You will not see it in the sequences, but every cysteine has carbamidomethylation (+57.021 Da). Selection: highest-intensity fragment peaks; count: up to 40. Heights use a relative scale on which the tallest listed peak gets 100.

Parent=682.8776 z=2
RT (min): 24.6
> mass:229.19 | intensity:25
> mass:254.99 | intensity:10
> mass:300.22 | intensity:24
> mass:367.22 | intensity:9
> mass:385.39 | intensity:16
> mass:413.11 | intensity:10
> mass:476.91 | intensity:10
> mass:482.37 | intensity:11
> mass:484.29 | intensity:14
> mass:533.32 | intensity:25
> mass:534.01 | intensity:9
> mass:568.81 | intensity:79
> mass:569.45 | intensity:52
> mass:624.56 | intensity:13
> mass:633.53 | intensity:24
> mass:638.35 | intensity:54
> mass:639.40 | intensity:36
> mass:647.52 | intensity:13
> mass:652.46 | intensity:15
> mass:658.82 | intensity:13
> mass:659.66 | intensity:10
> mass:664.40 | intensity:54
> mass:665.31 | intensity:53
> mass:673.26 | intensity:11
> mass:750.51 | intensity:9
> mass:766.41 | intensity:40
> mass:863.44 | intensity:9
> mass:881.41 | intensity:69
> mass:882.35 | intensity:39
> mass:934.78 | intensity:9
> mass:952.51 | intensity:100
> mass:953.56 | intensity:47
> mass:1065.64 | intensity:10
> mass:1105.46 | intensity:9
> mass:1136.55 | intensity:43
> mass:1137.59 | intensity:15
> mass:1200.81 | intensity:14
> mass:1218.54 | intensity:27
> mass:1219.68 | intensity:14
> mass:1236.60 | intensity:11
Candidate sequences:
  VEALADQSYKLK (0.99)
Molecular formula: C61H101N15O20
Calculated mass: 1363.7347 Da
Precursor mass error: +4.3 ppm
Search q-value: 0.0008
Measured neutral mass: 1363.741 Da
Peak annotations:
b2: 229.19
b3: 300.22
b4: 413.11
y8²⁺: 476.91
b5: 484.29
y4-H2O or y9²⁺: 533.32
y10²⁺: 568.81
y11²⁺: 633.53
y5: 638.35
y6: 766.41
y7-H2O: 863.44
y7: 881.41
y7 13C: 882.35
y8: 952.51
y8 13C: 953.56
y9: 1065.64
b10: 1105.46
y10: 1136.55
y10 13C: 1137.59
b11: 1218.54
b11 13C: 1219.68

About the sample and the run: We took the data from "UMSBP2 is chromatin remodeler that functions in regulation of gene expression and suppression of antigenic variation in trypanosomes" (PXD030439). Source species: Trypanosoma brucei. Sample details: material: cell lysate; treatment: affinity pull-down with TbUMSBP2 bait; extract: high-salt eluate, SDS-PAGE gel band, tryptic digest. Digestion protease: trypsin. Recorded with CID fragmentation (instrument: LTQ Orbitrap). Expect fragment mass errors of up to 0.5 m/z.